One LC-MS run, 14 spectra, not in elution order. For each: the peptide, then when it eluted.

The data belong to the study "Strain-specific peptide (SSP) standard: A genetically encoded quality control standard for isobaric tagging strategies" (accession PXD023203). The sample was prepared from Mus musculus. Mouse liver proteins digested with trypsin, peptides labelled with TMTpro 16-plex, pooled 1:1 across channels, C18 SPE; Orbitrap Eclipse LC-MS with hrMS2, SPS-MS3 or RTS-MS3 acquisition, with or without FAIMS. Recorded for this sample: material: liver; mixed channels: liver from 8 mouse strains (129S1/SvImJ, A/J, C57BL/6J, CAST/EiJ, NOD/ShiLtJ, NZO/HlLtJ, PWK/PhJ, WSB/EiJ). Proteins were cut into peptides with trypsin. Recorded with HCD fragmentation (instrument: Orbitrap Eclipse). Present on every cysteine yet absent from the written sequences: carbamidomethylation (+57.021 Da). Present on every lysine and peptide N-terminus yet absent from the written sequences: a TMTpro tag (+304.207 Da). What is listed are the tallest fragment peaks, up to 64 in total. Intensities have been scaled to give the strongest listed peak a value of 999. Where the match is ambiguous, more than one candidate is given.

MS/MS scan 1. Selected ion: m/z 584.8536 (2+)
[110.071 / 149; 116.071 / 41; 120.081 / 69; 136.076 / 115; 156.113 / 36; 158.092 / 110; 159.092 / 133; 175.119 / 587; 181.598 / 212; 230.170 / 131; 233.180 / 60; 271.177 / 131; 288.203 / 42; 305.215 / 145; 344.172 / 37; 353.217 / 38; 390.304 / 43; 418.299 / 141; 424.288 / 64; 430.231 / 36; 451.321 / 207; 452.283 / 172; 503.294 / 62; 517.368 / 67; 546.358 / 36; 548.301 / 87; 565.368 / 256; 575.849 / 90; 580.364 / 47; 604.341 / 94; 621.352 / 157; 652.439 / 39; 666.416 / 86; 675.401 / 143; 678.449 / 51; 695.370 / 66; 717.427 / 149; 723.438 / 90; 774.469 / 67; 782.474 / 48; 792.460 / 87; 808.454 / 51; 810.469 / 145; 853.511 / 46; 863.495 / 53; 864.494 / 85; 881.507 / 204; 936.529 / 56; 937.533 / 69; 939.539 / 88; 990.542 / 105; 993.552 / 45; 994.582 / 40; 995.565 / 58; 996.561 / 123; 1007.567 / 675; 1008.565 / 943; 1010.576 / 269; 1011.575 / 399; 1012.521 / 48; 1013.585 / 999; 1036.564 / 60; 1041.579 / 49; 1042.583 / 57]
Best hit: FLTGSALR, high
Identified fragments: 175.119: y1, 565.368: b2, 881.507: b6, 452.283: b1, 717.427: y7, 305.215: tag ion, 810.469: b5, 271.177: y2-NH3, 158.092: y1-NH3, 604.341: y6, 723.438: b4, 575.849: parent-H2O++, 792.460: b5-H2O, 666.416: b3, 120.081: imm(F), 424.288: a1, 503.294: y5, 863.495: b6-H2O, 782.474: a5, 853.511: a6, 288.203: y2, 994.582: b7
Retention time: 72.3 min

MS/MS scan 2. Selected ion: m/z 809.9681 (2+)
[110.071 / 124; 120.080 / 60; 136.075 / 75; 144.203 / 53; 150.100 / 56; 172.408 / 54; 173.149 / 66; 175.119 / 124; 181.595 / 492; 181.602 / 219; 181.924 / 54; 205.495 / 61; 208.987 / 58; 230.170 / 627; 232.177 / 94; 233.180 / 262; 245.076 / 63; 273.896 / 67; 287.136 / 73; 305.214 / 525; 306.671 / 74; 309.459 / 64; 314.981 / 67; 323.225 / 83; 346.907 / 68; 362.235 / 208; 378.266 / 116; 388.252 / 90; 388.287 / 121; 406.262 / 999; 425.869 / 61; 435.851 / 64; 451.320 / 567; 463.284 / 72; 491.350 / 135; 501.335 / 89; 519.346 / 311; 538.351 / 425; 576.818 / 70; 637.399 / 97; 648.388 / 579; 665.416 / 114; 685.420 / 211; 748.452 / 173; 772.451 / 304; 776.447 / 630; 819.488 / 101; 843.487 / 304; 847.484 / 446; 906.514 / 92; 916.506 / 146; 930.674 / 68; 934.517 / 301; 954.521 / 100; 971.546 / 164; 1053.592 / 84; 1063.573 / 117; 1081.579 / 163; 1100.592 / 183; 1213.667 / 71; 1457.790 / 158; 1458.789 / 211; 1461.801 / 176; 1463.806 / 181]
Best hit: TIEQASFSK, high
Identified fragments: 406.262: b1, 776.447: b4, 648.388: b3, 451.320: y1, 305.214: tag ion, 847.484: b5, 538.351: y2, 519.346: b2, 843.487: y5, 772.451: y4, 934.517: b6, 685.420: y3, 1100.592: y7, 748.452: a4, 971.546: y6, 1081.579: b7, 916.506: b6-H2O, 491.350: a2, 1063.573: b7-H2O, 378.266: a1, 819.488: a5, 954.521: y6-NH3, 906.514: a6, 501.335: b2-H2O, 1053.592: a7, 287.136: int QAS, 1213.667: y8, 120.080: imm(F)
Retention time: 57.6 min

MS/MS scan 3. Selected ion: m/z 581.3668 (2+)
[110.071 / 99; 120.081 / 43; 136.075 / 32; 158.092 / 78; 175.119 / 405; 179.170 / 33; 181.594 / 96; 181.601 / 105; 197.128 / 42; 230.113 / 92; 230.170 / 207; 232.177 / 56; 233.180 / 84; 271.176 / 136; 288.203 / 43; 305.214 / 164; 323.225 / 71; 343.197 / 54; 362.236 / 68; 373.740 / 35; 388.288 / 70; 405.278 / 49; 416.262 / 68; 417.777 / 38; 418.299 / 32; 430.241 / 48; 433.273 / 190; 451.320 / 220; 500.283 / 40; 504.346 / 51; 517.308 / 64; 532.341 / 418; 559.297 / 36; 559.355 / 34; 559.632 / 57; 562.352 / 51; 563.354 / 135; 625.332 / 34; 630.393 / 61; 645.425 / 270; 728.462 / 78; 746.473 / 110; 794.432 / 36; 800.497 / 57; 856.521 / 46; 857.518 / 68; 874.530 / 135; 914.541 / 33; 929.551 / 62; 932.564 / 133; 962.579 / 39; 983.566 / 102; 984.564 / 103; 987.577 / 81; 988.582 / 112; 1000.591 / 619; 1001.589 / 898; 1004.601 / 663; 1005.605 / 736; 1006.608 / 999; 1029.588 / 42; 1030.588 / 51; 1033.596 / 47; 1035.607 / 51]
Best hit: GAVITQIR, high
Identified fragments: 532.341: b3, 175.119: y1, 645.425: b4, 433.273: b2, 305.214: tag ion, 271.176: y2-NH3, 874.530: b6, 746.473: b5, 728.462: b5-H2O, 158.092: y1-NH3, 416.262: y3, 362.236: b1, 517.308: y4, 630.393: y5, 800.497: y7, 343.197: int ITQ, 504.346: a3, 405.278: a2, 856.521: b6-H2O, 288.203: y2, 500.283: y4-NH3
Retention time: 43.4 min

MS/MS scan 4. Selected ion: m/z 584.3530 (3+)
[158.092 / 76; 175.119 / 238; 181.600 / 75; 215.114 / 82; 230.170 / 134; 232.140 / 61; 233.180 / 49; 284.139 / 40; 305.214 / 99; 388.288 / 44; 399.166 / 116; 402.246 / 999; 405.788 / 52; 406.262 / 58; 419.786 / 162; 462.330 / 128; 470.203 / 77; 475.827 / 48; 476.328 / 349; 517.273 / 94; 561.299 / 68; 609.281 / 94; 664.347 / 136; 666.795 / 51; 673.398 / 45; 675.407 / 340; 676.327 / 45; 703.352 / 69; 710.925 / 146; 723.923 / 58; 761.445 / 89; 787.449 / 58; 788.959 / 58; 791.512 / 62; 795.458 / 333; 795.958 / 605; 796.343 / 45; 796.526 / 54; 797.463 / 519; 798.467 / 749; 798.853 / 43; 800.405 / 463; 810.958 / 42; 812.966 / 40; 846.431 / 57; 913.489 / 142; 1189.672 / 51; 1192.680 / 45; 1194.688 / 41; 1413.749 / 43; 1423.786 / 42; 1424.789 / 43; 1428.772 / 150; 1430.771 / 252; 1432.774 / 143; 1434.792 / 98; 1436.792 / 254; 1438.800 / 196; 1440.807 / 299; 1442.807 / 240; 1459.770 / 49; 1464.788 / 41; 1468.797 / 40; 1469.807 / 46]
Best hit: TKLPWDAVGR, high
Identified fragments: 402.246: y4, 800.405: y7, 476.328: b3++, 675.407: b6++, 175.119: y1, 419.786: b2++, 710.925: b7++, 913.489: y8, 399.166: int PWD, 305.214: tag ion, 517.273: y5, 215.114: y2-NH3, 470.203: int PWDA, 158.092: y1-NH3, 703.352: y6, 232.140: y2, 406.262: b1, 673.398: y9++
Retention time: 79.2 min

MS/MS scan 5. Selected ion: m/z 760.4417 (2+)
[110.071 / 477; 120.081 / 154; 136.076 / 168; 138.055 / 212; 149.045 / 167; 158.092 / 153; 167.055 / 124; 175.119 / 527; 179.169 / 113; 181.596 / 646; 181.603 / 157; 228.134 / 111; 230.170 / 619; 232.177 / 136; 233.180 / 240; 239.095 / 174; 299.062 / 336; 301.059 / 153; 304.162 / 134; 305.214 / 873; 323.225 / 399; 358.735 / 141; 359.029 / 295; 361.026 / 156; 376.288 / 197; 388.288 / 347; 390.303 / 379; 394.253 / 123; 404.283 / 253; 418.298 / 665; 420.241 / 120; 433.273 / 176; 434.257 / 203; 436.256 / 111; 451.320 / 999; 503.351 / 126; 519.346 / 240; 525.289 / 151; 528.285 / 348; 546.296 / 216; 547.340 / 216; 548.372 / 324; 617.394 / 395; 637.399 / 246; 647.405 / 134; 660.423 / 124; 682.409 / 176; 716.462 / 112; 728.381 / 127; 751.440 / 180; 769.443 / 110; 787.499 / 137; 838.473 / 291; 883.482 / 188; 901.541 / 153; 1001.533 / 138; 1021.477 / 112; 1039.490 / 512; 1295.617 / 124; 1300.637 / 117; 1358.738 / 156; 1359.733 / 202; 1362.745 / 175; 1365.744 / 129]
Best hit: LTYSNWK, high
Identified fragments: 451.320: y1, 305.214: tag ion, 418.298: b1, 390.303: a1, 838.473: y4, 637.399: y2, 519.346: b2, 883.482: b5, 751.440: y3, 682.409: b3, 136.076: imm(Y), 1001.533: y5, 769.443: b4
Likely interfering peptide: VVNVANLGAVPSSQDNVHR (3+), giving 175.119: y1, 503.351: b2, 525.289: y4, 617.394: b3, 716.462: b4, 787.499: b5, 901.541: b6, 1039.490: y9
Retention time: 76.7 min

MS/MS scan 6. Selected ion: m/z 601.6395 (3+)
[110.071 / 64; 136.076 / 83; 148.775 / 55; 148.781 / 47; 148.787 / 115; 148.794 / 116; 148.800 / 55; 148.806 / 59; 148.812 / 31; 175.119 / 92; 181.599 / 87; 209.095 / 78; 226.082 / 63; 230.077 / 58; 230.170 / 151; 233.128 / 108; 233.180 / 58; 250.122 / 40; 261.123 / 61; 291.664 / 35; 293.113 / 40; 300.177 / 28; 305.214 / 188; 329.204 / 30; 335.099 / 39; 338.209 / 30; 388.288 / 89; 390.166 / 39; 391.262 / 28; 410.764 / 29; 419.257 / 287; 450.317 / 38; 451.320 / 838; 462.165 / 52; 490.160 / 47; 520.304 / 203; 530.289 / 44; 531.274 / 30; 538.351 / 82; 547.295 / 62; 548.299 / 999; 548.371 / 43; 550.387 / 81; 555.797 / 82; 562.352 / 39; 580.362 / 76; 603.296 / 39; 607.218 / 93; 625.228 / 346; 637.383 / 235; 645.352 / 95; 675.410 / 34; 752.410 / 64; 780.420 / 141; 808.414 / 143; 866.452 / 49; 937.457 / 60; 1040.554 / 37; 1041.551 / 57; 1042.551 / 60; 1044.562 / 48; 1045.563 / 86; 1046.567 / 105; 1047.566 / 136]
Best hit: NEPYENDGEK, high
Identified fragments: 548.299: b2, 451.320: y1, 419.257: b1, 637.383: y3, 520.304: a2, 305.214: tag ion, 808.414: b4, 780.420: a4, 233.128: int PY-CO, 645.352: b3, 136.076: imm(Y), 580.362: y2, 752.410: y4, 261.123: int PY, 937.457: b5, 230.077: int ND, 866.452: y5, 530.289: b2-H2O, 293.113: int YE, 562.352: y2-H2O, 390.166: int EPY, 531.274: b2-NH3, 391.262: a1
Retention time: 19.1 min

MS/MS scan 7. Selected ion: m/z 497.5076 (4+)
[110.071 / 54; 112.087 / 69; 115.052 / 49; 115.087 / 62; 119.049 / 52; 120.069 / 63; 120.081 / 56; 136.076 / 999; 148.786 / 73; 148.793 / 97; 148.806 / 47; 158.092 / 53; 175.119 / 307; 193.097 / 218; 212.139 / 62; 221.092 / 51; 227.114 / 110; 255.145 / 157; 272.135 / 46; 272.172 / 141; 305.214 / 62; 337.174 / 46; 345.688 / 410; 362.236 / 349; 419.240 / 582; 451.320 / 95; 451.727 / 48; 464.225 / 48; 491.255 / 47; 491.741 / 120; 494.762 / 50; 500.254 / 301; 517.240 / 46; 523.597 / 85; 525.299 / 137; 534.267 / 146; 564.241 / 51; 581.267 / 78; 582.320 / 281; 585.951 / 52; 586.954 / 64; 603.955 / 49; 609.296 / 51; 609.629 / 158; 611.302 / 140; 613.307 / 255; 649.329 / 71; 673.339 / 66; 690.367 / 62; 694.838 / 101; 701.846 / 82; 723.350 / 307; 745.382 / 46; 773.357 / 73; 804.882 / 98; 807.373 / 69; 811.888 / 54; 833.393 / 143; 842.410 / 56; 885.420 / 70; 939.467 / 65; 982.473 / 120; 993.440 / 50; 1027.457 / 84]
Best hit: GYGYSRPPDRDFPR, high
Identified fragments: 136.076: imm(Y), 419.240: y3, 345.688: y5++, 362.236: b1, 175.119: y1, 723.350: y12-NH3++, 500.254: y8++, 582.320: b3, 613.307: y10-NH3++, 193.097: int YG-CO, 255.145: y2-NH3, 534.267: y4, 272.172: y2, 525.299: b2, 982.473: y8-NH3, 491.741: y8-NH3++, 694.838: y11-NH3++, 804.882: y13-NH3++, 523.597: b11+++, 581.267: int PPDRD, 649.329: b9++, 885.420: y7-NH3, 112.087: imm(R-NH3), 673.339: y5-NH3, 305.214: tag ion, 690.367: y5, 120.081: imm(F), 158.092: y1-NH3, 221.092: int YG, 494.762: b6++, 451.727: y7++, 464.225: int GYSR, 745.382: b4, 517.240: y4-NH3, 272.135: int DR, 337.174: y5-NH3++
Retention time: 28.9 min

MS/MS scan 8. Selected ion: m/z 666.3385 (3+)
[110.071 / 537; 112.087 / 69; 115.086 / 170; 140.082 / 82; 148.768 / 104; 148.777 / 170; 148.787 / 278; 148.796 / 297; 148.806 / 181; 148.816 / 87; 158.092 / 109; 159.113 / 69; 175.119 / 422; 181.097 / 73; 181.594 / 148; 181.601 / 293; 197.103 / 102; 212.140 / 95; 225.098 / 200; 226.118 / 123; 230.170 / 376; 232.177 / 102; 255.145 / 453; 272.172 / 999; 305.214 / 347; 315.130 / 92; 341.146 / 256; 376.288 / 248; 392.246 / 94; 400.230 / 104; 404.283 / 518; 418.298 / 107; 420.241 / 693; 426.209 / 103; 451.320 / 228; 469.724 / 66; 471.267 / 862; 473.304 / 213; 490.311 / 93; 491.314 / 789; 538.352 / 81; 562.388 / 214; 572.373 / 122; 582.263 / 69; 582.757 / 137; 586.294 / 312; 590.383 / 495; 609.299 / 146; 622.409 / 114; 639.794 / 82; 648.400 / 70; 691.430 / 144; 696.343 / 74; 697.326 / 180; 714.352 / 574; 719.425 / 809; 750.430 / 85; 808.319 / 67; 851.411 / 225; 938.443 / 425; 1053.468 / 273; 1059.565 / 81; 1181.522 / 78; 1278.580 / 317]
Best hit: VSVEPQDSHQDAQPR, high
Identified fragments: 272.172: y2, 471.267: y4, 719.425: b4, 491.314: b2, 714.352: y6, 110.071: imm(H), 404.283: b1, 590.383: b3, 255.145: y2-NH3, 938.443: y8, 175.119: y1, 305.214: tag ion, 1278.580: y11, 586.294: y5, 1053.468: y9, 341.146: int PQD, 376.288: a1, 851.411: y7, 562.388: a3, 473.304: b2-H2O, 225.098: int SH, 697.326: y6-NH3, 691.430: a4, 582.757: y10-NH3++, 226.118: int PQ, 572.373: b3-H2O, 158.092: y1-NH3, 400.230: y3, 426.209: y7++, 197.103: int SH-CO, 315.130: int QDA, 639.794: y11++, 1059.565: b7, 1181.522: y10, 696.343: y6-H2O, 582.263: y10-H2O++, 112.087: imm(R-NH3), 469.724: y8++
Retention time: 16.2 min

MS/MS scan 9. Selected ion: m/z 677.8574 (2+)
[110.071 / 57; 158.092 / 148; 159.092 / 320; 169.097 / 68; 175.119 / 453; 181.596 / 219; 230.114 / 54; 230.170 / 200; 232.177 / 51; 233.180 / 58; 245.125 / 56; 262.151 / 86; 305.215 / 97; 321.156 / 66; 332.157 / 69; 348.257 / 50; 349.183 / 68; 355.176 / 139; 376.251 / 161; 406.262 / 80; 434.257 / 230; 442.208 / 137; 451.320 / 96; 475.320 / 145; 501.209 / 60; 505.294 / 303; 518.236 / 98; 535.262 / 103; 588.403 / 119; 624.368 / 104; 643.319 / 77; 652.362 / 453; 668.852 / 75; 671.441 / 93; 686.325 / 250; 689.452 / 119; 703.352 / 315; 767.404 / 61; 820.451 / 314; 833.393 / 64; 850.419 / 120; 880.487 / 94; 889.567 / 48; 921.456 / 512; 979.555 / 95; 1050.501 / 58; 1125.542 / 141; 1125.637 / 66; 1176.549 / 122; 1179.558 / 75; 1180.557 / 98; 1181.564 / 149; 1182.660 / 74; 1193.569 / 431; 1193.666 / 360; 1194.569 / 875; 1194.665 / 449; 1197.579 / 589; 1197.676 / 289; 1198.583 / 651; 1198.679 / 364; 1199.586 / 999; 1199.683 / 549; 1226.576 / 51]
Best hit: EAFPAWSSR, high
Identified fragments: 921.456: y8, 652.362: b3, 175.119: y1, 159.092: imm(W), 703.352: y6, 820.451: b5, 505.294: b2, 686.325: y6-NH3, 434.257: b1, 158.092: y1-NH3, 355.176: int PAW, 442.208: int PAWS, 850.419: y7, 624.368: a3, 535.262: y4, 518.236: y4-NH3, 305.215: tag ion, 262.151: y2, 406.262: a1, 668.852: parent-H2O++, 332.157: y3-NH3, 349.183: y3, 833.393: y7-NH3, 245.125: y2-NH3
Retention time: 61.7 min

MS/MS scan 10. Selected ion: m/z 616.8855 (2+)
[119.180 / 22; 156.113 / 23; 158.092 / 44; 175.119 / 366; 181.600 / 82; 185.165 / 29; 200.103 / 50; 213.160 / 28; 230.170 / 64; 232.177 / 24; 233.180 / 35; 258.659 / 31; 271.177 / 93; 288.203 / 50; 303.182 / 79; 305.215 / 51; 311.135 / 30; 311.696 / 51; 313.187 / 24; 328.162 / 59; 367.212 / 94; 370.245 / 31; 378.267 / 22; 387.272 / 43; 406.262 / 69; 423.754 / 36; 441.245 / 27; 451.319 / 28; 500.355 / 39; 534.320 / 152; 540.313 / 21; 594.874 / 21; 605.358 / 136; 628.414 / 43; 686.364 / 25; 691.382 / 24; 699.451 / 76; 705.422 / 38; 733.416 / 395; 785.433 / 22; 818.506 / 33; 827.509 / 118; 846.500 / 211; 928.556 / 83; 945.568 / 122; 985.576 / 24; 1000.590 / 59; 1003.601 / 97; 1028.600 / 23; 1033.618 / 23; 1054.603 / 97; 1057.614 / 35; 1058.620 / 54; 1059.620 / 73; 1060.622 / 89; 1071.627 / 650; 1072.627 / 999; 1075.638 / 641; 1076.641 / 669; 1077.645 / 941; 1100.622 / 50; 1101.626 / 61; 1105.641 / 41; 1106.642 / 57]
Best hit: TQAQIVLR, high
Identified fragments: 733.416: b4, 175.119: y1, 846.500: b5, 534.320: b2, 605.358: b3, 945.568: b6, 827.509: y7, 271.177: y2-NH3, 699.451: y6, 406.262: b1, 328.162: int QAQ, 305.215: tag ion, 288.203: y2, 158.092: y1-NH3, 628.414: y5, 387.272: y3, 500.355: y4, 705.422: a4, 818.506: a5, 370.245: y3-NH3, 441.245: int QAQI, 313.187: int AQI, 378.267: a1
Retention time: 40.7 min

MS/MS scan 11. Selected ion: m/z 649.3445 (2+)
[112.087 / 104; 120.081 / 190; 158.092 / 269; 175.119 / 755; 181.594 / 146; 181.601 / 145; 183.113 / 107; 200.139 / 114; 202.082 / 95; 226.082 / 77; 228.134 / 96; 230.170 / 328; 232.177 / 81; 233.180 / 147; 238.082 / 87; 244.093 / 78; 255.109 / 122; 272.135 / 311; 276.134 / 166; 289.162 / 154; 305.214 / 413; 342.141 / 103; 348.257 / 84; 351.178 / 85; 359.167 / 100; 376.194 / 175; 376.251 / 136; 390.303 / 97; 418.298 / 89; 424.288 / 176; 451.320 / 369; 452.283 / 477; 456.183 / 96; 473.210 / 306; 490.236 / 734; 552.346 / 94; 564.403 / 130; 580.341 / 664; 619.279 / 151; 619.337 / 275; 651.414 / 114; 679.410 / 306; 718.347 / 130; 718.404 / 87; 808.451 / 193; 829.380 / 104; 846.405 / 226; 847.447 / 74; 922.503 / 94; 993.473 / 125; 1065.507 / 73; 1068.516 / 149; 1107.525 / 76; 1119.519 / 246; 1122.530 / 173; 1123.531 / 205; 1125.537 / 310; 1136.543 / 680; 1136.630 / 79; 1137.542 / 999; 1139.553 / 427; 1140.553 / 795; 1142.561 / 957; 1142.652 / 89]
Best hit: FQVENSNR, high
Identified fragments: 175.119: y1, 490.236: y4, 580.341: b2, 452.283: b1, 305.214: tag ion, 272.135: y2-NH3, 679.410: b3, 473.210: y4-NH3, 158.092: y1-NH3, 846.405: y7, 808.451: b4, 120.081: imm(F), 424.288: a1, 376.194: y3, 289.162: y2, 619.279: y5, 718.347: y6, 651.414: a3, 829.380: y7-NH3, 112.087: imm(R-NH3), 359.167: y3-NH3, 922.503: b5, 552.346: a2
Retention time: 20.7 min

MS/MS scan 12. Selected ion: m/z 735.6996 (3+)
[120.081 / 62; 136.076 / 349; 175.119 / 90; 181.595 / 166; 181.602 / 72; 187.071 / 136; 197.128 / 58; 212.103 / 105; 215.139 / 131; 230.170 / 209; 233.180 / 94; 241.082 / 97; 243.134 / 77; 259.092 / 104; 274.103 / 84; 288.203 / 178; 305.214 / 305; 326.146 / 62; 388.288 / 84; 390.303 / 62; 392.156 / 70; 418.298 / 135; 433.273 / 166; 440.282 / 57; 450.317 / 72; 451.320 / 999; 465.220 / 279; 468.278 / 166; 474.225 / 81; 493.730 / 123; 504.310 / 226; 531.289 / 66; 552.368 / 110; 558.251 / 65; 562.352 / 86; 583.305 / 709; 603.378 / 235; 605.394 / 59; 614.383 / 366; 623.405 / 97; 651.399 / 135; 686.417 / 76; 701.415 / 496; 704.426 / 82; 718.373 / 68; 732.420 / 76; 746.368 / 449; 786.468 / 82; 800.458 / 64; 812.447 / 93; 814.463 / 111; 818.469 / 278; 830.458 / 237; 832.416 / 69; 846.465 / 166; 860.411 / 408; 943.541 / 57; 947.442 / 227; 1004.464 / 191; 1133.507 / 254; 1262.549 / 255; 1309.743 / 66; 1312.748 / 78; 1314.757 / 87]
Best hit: YDYNSGEELESYK, high
Identified fragments: 451.320: y1, 583.305: b2, 701.415: y3, 746.368: b3, 860.411: b4, 614.383: y2, 136.076: imm(Y), 305.214: tag ion, 1262.549: b8, 1133.507: b7, 830.458: y4, 947.442: b5, 1004.464: b6, 468.278: b1, 187.071: int GE, 215.139: int EL-CO, 259.092: int EE, 241.082: int EE-H2O, 812.447: y4-H2O, 274.103: int SGE, 243.134: int EL, 832.416: a4, 718.373: a3, 943.541: y5, 440.282: a1
Retention time: 68.0 min

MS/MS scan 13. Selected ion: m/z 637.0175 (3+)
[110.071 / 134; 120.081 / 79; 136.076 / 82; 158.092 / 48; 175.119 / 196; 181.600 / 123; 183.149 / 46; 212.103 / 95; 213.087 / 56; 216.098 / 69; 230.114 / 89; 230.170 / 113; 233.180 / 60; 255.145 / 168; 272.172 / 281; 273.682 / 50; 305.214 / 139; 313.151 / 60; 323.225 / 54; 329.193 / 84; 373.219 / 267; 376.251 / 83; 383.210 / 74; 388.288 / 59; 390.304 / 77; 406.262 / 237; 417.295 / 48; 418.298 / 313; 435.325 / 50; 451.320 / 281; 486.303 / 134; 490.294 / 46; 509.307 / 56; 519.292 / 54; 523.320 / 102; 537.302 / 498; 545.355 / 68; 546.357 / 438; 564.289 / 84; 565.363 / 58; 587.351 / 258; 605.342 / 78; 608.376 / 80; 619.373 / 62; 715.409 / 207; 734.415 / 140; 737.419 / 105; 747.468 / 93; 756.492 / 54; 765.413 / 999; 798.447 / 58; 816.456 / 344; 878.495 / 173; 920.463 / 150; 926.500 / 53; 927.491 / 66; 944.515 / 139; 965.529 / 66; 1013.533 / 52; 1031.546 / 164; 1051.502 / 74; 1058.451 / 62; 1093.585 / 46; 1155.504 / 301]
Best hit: TMVELSQTQTLTPR, high
Identified fragments: 765.413: b4, 537.302: b2, 816.456: y7, 272.172: y2, 373.219: y3, 587.351: y5, 406.262: b1, 715.409: y6, 175.119: y1, 878.495: b5, 255.145: y2-NH3, 1031.546: y9, 944.515: y8, 305.214: tag ion, 486.303: y4, 737.419: a4, 212.103: int QT-H2O, 230.114: int QT, 608.376: a3, 216.098: int SQ, 927.491: y8-NH3, 965.529: b6, 798.447: y7-H2O, 509.307: a2, 519.292: b2-H2O, 926.500: y8-H2O, 1013.533: y9-H2O, 158.092: y1-NH3, 1093.585: b7
Retention time: 79.8 min

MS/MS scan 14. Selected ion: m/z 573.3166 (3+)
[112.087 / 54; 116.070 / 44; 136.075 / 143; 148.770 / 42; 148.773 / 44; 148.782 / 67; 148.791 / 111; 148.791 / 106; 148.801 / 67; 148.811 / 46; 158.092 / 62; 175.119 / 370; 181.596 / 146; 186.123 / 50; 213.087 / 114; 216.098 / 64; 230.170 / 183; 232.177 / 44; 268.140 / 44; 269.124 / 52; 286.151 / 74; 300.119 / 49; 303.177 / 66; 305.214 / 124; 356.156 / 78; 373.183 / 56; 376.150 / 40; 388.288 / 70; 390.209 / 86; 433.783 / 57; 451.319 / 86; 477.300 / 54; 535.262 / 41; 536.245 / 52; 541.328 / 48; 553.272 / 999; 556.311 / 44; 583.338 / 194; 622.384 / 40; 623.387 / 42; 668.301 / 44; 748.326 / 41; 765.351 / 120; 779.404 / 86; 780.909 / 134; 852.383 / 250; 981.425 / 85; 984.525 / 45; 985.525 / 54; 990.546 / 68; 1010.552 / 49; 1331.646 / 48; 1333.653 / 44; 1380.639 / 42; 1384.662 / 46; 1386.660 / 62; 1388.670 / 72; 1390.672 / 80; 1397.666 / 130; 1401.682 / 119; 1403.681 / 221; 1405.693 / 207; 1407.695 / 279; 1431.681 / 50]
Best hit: KESPDYSQR, high
Identified fragments: 553.272: y4, 175.119: y1, 852.383: y7, 583.338: b5++, 136.075: imm(Y), 305.214: tag ion, 765.351: y6, 213.087: int PD, 390.209: y3, 981.425: y8, 286.151: y2-NH3, 303.177: y2, 216.098: int SQ, 158.092: y1-NH3, 433.783: b2++, 373.183: y3-NH3, 112.087: imm(R-NH3), 477.300: b3++, 536.245: y4-NH3, 300.119: int SPD, 668.301: y5, 748.326: y6-NH3, 535.262: y4-H2O, 376.150: int PDY
Retention time: 11.5 min